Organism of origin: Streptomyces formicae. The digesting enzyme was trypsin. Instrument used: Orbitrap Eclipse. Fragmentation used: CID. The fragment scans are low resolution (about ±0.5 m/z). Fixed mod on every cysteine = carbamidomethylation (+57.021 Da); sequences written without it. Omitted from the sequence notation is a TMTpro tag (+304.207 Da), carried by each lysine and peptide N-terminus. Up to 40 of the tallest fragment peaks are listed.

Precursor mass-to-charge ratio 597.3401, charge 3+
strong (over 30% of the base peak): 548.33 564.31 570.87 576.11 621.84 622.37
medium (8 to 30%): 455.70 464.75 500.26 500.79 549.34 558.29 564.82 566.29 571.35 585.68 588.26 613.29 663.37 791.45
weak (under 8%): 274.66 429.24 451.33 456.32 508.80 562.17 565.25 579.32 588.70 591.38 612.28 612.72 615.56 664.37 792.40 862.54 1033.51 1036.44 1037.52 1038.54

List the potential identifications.
IGHGTSAAQDPK
Confidence: 0.99
Competing matches: nothing close

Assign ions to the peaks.
451.33 [y(1)]; 548.33 [y(2)]; 274.66 [y(2)++]; 663.37 [y(3)]; 791.45 [y(4)]; 862.54 [y(5)]; 612.28 [b(3)]; 429.24 [b(6)++]; 464.75 [b(7)++]; 500.26 [b(8)++]; 564.31 [b(9)++]; 621.84 [b(10)++]; 455.70 [b(7)-H2O++]; 613.29 [b(10)-NH3++ or b(10)-H2O++]; 591.38 [prec-H2O+++]; 549.34 [y(2) isotope]; 664.37 [y(3) isotope]; 792.40 [y(4) isotope]

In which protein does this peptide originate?
Adenosine deaminase (KY5_5817, A0A291QHB6), residues 233 to 244.

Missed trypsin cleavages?
No.

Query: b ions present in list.
b3, b6, b7, b8, b9 and b10.

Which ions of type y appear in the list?
y1, y2, y3, y4 and y5.